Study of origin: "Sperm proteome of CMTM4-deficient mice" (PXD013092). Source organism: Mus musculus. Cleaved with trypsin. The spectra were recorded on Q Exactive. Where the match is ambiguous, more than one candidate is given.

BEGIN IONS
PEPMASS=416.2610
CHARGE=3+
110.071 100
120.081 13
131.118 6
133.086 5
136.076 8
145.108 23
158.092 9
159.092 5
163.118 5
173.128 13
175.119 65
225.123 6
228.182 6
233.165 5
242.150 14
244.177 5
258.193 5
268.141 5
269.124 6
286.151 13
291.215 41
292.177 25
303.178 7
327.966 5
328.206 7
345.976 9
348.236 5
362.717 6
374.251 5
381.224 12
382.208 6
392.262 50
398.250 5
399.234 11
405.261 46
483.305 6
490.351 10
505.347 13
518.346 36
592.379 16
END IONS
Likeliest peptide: (itraq4)-FLLHSLTK(itraq4)
Probability: 0.99
Chemical formula: C54[13C]6H99N13[15N]2O13
Monoisotopic mass: 1245.7689 Da
Error: -6.2 ppm
Intensity explained: 62%
Bonds covered: 7 of 7
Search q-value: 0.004
Protein match: Intraflagellar transport protein 122 homolog (Ift122, Q6NWV3)
Protein positions: 921-928
Protein's organism: Mus musculus
Observed mass: 1245.761 Da
Order not fixed by the main ion series: none
Peaks accounted for:
110.071	Imm-H
120.081	Imm-F
145.108	whole tag
291.215	y1
292.177	b1
328.206	b4^2
362.717	b5-18^2
374.251	y2-18
392.262	y2
405.261	b2
490.351	a3
505.347	y3
518.346	b3
592.379	y4